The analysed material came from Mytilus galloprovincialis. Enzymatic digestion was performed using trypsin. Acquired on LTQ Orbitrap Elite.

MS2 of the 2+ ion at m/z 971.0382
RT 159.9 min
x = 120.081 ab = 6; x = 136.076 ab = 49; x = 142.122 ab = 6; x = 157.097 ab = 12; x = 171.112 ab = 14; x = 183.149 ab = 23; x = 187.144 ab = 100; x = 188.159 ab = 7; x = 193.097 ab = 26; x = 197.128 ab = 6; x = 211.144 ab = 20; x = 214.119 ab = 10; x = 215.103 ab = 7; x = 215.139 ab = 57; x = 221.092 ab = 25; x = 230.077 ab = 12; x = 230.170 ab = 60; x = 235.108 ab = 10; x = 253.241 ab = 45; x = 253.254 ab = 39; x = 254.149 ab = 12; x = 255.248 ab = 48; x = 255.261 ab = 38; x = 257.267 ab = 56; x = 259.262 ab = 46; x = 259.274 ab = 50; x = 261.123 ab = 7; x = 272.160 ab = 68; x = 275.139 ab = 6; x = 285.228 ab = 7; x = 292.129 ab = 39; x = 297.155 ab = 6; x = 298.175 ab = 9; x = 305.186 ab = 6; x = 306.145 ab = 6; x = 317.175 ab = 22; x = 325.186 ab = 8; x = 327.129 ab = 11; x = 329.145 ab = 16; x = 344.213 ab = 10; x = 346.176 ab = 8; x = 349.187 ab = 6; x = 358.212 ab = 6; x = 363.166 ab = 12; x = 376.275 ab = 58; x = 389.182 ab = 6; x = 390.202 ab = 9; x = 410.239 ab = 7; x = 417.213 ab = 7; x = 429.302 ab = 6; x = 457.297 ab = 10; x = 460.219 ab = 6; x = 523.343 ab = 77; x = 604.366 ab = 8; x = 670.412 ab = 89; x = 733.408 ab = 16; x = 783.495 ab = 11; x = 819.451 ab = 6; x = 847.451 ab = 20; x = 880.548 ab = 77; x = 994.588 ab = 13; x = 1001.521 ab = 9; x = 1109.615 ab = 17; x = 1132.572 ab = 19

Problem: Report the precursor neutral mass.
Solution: (m/z − 1.00728) × 2 = 1940.062 Da.

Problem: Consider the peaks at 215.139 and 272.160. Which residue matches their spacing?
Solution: Peak-to-peak difference 57.021; matches glycine (G), residue mass 57.021.

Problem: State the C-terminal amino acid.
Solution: K, that is, lysine.

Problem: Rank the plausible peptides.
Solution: TLGVGYAAVDNPIFFK[TMT6plex] - 99%

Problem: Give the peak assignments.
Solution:
187.144	a2
670.412	y3
523.343	y2
880.548	y5
272.160	b3
230.170	cleaved tag
376.275	y1
215.139	b2
136.076	Y immonium
292.129	int. GYA
193.097	int. GY-CO
221.092	int. GY
183.149	int. PI-CO
211.144	int. PI
1109.615	y7
329.145	int. VDN
171.112	int. LG
994.588	y6
254.149	b3-H2O
363.166	int. GYAA
230.077	int. DN
157.097	int. GV
783.495	y4
327.129	int. DNP
214.119	int. GVG
235.108	int. YA
325.186	int. NPI
410.239	b5-H2O
215.103	int. VD
120.081	F immonium
358.212	int. PIF
197.128	b2-H2O
306.145	int. YAA

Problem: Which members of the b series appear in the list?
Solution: b2 and b3.

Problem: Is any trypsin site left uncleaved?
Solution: None present.

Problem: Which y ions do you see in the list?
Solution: y1, y2, y3, y4, y5, y6 and y7.